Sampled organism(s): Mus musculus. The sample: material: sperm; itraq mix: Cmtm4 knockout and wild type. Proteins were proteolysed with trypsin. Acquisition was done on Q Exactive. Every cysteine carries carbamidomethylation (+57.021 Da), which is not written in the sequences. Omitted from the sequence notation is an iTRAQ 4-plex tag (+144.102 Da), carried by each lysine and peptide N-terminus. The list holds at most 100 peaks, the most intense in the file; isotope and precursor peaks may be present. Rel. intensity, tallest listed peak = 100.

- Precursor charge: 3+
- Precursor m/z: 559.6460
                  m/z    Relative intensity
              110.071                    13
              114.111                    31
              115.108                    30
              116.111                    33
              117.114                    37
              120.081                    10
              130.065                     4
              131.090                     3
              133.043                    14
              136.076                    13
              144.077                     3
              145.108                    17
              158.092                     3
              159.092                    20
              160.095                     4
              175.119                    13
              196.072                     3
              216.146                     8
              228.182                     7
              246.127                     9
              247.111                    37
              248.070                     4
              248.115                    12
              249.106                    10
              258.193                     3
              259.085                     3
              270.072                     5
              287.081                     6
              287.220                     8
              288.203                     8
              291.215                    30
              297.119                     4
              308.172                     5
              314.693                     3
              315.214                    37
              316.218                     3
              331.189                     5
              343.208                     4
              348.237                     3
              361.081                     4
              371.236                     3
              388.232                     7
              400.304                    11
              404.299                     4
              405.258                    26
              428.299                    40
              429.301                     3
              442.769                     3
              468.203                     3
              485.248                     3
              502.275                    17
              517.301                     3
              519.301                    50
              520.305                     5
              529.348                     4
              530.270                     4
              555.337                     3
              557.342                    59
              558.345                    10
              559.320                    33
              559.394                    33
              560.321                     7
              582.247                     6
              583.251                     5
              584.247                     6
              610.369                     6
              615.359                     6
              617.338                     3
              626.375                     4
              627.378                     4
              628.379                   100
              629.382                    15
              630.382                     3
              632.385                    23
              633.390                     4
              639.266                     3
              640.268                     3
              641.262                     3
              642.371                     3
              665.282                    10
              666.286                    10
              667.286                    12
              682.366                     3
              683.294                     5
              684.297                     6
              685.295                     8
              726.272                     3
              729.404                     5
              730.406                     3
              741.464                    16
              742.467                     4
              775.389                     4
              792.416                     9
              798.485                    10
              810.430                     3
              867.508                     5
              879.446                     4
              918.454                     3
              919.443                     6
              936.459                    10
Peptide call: AVLEALGSCLNNK - very high
Modifications: only the fixed ones
Chemical formula: C66[13C]6H125N19[15N]2O22S
Theoretical neutral mass: 1675.9171 Da
Precursor error: -0.5 ppm
Explained intensity: 62%
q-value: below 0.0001
Species: Mus musculus
Fragment matches:
- 291.215: y1
- 405.258: y2
- 519.301: y3
- 632.385: y4
- 792.416: y5
- 879.446: y6
- 216.146: b1
- 315.214: b2
- 428.299: b3
- 557.342: b4
- 628.379: b5
- 741.464: b6
- 798.485: b7
- 388.232: y2-NH3
- 502.275: y3-NH3
- 615.359: y4-NH3
- 775.389: y5-NH3
- 918.454: y7-H2O
- 919.443: y7-NH3
- 610.369: b5-H2O
- 867.508: b8-H2O
- 287.220: a2
- 400.304: a3
- 529.348: a4
- 248.070: int SC
- 133.043: imm(C(cam))
- 145.108: cleaved tag
- 114.111: reporter
- 115.108: reporter
- 116.111: reporter
- 117.114: reporter
- 316.218: b2 M+1
- 429.301: b3 M+1
- 520.305: y3 M+1
- 558.345: b4 M+1
- 629.382: b5 M+1
- 630.382: b5 M+2
- 633.390: y4 M+1
- 742.467: b6 M+1